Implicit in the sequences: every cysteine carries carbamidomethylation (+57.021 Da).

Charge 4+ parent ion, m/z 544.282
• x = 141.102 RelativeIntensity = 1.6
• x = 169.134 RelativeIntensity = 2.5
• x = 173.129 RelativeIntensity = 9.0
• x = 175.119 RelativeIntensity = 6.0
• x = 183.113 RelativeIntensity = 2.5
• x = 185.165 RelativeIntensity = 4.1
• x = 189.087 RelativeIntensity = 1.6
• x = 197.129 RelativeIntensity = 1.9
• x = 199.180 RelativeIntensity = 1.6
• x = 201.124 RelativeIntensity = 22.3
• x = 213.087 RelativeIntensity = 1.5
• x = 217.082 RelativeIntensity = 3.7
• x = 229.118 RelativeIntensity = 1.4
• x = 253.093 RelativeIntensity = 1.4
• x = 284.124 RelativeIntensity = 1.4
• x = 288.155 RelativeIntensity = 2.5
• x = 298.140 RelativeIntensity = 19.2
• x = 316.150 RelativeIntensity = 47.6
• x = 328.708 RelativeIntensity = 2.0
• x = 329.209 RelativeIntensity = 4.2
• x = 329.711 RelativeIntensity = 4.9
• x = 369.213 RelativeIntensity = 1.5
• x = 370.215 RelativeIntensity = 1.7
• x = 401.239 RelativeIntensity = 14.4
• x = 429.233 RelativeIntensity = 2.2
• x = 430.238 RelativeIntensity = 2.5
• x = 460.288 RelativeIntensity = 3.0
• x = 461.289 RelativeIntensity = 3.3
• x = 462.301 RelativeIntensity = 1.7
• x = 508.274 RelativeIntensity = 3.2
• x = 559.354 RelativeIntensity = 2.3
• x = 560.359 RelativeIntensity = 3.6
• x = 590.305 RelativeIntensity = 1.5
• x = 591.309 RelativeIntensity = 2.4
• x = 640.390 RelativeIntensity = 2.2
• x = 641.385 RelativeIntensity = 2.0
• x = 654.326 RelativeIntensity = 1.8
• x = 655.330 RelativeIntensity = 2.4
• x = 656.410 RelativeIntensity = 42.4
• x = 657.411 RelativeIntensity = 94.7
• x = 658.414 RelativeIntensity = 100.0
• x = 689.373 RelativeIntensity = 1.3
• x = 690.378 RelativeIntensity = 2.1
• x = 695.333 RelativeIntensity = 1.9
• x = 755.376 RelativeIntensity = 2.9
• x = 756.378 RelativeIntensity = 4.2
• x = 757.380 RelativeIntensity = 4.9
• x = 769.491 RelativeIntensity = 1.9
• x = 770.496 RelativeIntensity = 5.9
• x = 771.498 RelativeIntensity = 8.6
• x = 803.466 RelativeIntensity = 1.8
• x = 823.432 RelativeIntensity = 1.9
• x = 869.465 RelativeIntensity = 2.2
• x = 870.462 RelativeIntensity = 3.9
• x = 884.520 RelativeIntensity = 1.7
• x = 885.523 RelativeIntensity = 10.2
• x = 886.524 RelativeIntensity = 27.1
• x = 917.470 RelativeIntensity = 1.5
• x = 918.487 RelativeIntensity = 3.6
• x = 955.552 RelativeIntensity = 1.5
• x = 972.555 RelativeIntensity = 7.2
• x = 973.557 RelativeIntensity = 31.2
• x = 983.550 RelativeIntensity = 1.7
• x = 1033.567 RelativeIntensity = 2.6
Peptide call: LVQAQYWHDPIKEEVYR (90%)
Mods: none
Monoisotopic mass: 2173.0956 Da
Explained intensity: 4%
Bond coverage: 4 of 16
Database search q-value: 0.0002
Precursor neutral mass: 2173.099 Da
What each peak is:
• x = 141.102 RelativeIntensity = 1.6 ion = unassigned
• x = 169.134 RelativeIntensity = 2.5 ion = unassigned
• x = 173.129 RelativeIntensity = 9.0 ion = unassigned
• x = 175.119 RelativeIntensity = 6.0 ion = y1
• x = 183.113 RelativeIntensity = 2.5 ion = unassigned
• x = 185.165 RelativeIntensity = 4.1 ion = a2
• x = 189.087 RelativeIntensity = 1.6 ion = unassigned
• x = 197.129 RelativeIntensity = 1.9 ion = unassigned
• x = 199.180 RelativeIntensity = 1.6 ion = unassigned
• x = 201.124 RelativeIntensity = 22.3 ion = unassigned
• x = 213.087 RelativeIntensity = 1.5 ion = unassigned
• x = 217.082 RelativeIntensity = 3.7 ion = unassigned
• x = 229.118 RelativeIntensity = 1.4 ion = unassigned
• x = 253.093 RelativeIntensity = 1.4 ion = unassigned
• x = 284.124 RelativeIntensity = 1.4 ion = unassigned
• x = 288.155 RelativeIntensity = 2.5 ion = unassigned
• x = 298.140 RelativeIntensity = 19.2 ion = unassigned
• x = 316.150 RelativeIntensity = 47.6 ion = unassigned
• x = 328.708 RelativeIntensity = 2.0 ion = unassigned
• x = 329.209 RelativeIntensity = 4.2 ion = unassigned
• x = 329.711 RelativeIntensity = 4.9 ion = unassigned
• x = 369.213 RelativeIntensity = 1.5 ion = unassigned
• x = 370.215 RelativeIntensity = 1.7 ion = unassigned
• x = 401.239 RelativeIntensity = 14.4 ion = unassigned
• x = 429.233 RelativeIntensity = 2.2 ion = unassigned
• x = 430.238 RelativeIntensity = 2.5 ion = unassigned
• x = 460.288 RelativeIntensity = 3.0 ion = unassigned
• x = 461.289 RelativeIntensity = 3.3 ion = unassigned
• x = 462.301 RelativeIntensity = 1.7 ion = unassigned
• x = 508.274 RelativeIntensity = 3.2 ion = y8-H2O++
• x = 559.354 RelativeIntensity = 2.3 ion = unassigned
• x = 560.359 RelativeIntensity = 3.6 ion = unassigned
• x = 590.305 RelativeIntensity = 1.5 ion = unassigned
• x = 591.309 RelativeIntensity = 2.4 ion = unassigned
• x = 640.390 RelativeIntensity = 2.2 ion = unassigned
• x = 641.385 RelativeIntensity = 2.0 ion = unassigned
• x = 654.326 RelativeIntensity = 1.8 ion = unassigned
• x = 655.330 RelativeIntensity = 2.4 ion = unassigned
• x = 656.410 RelativeIntensity = 42.4 ion = unassigned
• x = 657.411 RelativeIntensity = 94.7 ion = unassigned
• x = 658.414 RelativeIntensity = 100.0 ion = unassigned
• x = 689.373 RelativeIntensity = 1.3 ion = unassigned
• x = 690.378 RelativeIntensity = 2.1 ion = unassigned
• x = 695.333 RelativeIntensity = 1.9 ion = y5
• x = 755.376 RelativeIntensity = 2.9 ion = unassigned
• x = 756.378 RelativeIntensity = 4.2 ion = unassigned
• x = 757.380 RelativeIntensity = 4.9 ion = unassigned
• x = 769.491 RelativeIntensity = 1.9 ion = unassigned
• x = 770.496 RelativeIntensity = 5.9 ion = unassigned
• x = 771.498 RelativeIntensity = 8.6 ion = unassigned
• x = 803.466 RelativeIntensity = 1.8 ion = unassigned
• x = 823.432 RelativeIntensity = 1.9 ion = y6
• x = 869.465 RelativeIntensity = 2.2 ion = unassigned
• x = 870.462 RelativeIntensity = 3.9 ion = unassigned
• x = 884.520 RelativeIntensity = 1.7 ion = unassigned
• x = 885.523 RelativeIntensity = 10.2 ion = unassigned
• x = 886.524 RelativeIntensity = 27.1 ion = unassigned
• x = 917.470 RelativeIntensity = 1.5 ion = unassigned
• x = 918.487 RelativeIntensity = 3.6 ion = y7-H2O
• x = 955.552 RelativeIntensity = 1.5 ion = unassigned
• x = 972.555 RelativeIntensity = 7.2 ion = unassigned
• x = 973.557 RelativeIntensity = 31.2 ion = unassigned
• x = 983.550 RelativeIntensity = 1.7 ion = unassigned
• x = 1033.567 RelativeIntensity = 2.6 ion = y8
Likely interfering peptide: ISDIPVTAIR, charge 2, m/z 542.82; its peaks: b2 = 201.124, b3 = 316.150, b4 = 429.233, y4 = 460.288, y5 = 559.354, y6 = 656.410, y7 = 769.491, y8 = 884.520

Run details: Organism of origin: Rattus norvegicus. Peptides were produced with trypsin as the protease. The instrument was Q Exactive, and the fragmentation method was HCD.